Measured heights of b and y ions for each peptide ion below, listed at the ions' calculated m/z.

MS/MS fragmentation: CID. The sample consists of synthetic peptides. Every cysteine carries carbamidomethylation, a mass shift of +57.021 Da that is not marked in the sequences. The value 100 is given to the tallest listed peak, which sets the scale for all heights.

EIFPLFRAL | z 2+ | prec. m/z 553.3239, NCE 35
243.134 (9) b(2)
253.658 (1) y(4)(2+)
310.200 (1) y(5)(2+)
358.726 (100) y(6)(2+)
359.240 (100) y(3)
390.202 (22) b(3)
432.261 (45) y(7)(2+)
452.258 (1) b(7)(2+)
487.255 (10) b(4)
488.803 (3) y(8)(2+)
506.309 (13) y(4)
619.393 (5) y(5)
716.445 (65) y(6)
747.408 (5) b(6)
863.514 (15) y(7)
903.509 (4) b(7)
974.546 (4) b(8)

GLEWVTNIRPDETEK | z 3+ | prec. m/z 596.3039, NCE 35
171.113 (2) b(2)
189.105 (1) y(3)(2+)
253.626 (1) y(4)(2+)
276.155 (1) y(2)
300.155 (7) b(3)
311.140 (1) y(5)(2+)
359.666 (1) y(6)(2+)
377.203 (1) y(3)
437.717 (7) y(7)(2+)
486.235 (9) b(4)
494.259 (8) y(8)(2+)
506.246 (2) y(4)
535.293 (7) b(9)(2+)
551.280 (14) y(9)(2+)
583.819 (1) b(10)(2+)
585.303 (13) b(5)
601.804 (9) y(10)(2+)
641.333 (1) b(11)(2+)
651.338 (52) y(11)(2+)
686.351 (4) b(6)
705.854 (1) b(12)(2+)
718.325 (10) y(6)
744.378 (100) y(12)(2+)
756.378 (1) b(13)(2+)
800.394 (8) b(7)
808.899 (74) y(13)(2+)
820.899 (1) b(14)(2+)
874.427 (1) y(7)
913.478 (1) b(8)
987.511 (1) y(8)
1069.579 (1) b(9)

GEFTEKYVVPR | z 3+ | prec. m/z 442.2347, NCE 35
136.589 (2) y(2)(2+)
175.119 (2) y(1)
186.124 (2) y(3)(2+)
187.071 (18) b(2)
235.658 (8) y(4)(2+)
272.172 (30) y(2)
317.190 (12) y(5)(2+)
334.140 (4) b(3)
346.666 (5) b(6)(2+)
371.240 (49) y(3)
381.237 (2) y(6)(2+)
428.198 (17) b(7)(2+)
435.187 (2) b(4)
445.758 (1) y(7)(2+)
470.309 (23) y(4)
477.732 (48) b(8)(2+)
496.282 (21) y(8)(2+)
527.266 (10) b(9)(2+)
564.230 (4) b(5)
569.816 (100) y(9)(2+)
633.372 (7) y(5)
634.338 (3) y(10)(2+)
692.325 (6) b(6)
761.467 (1) y(6)
855.388 (9) b(7)
890.509 (1) y(7)
954.457 (4) b(8)
1053.525 (1) b(9)

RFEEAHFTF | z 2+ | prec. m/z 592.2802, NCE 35
166.086 (1) y(1)
267.134 (8) y(2)
276.134 (1) y(4)(2+)
281.635 (1) b(4)(2+)
304.177 (1) b(2)
317.153 (1) b(5)(2+)
385.683 (79) b(6)(2+)
414.202 (5) y(3)
433.219 (4) b(3)
459.217 (64) b(7)(2+)
509.741 (100) b(8)(2+)
514.230 (1) y(8)(2+)
551.261 (5) y(4)
562.262 (14) b(4)
622.298 (5) y(5)
633.299 (21) b(5)
751.341 (1) y(6)
770.358 (50) b(6)
880.384 (1) y(7)
917.426 (15) b(7)
1018.474 (1) b(8)
1027.452 (1) y(8)

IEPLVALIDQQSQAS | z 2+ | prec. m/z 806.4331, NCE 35
243.134 (1) b(2)
305.146 (1) y(3)
340.187 (1) b(3)
392.178 (2) y(4)
453.271 (3) b(4)
520.236 (3) y(5)
552.339 (21) b(5)
623.376 (28) b(6)
648.295 (4) y(6)
736.460 (35) b(7)
763.322 (80) y(7)
849.544 (100) b(8)
876.406 (28) y(8)
964.571 (6) b(9)
989.490 (29) y(9)
1060.527 (31) y(10)
1092.630 (5) b(10)
1159.595 (6) y(11)
1220.688 (6) b(11)
1272.679 (1) y(12)
1307.721 (2) b(12)
1369.732 (1) y(13)
1435.779 (2) b(13)
1506.816 (1) b(14)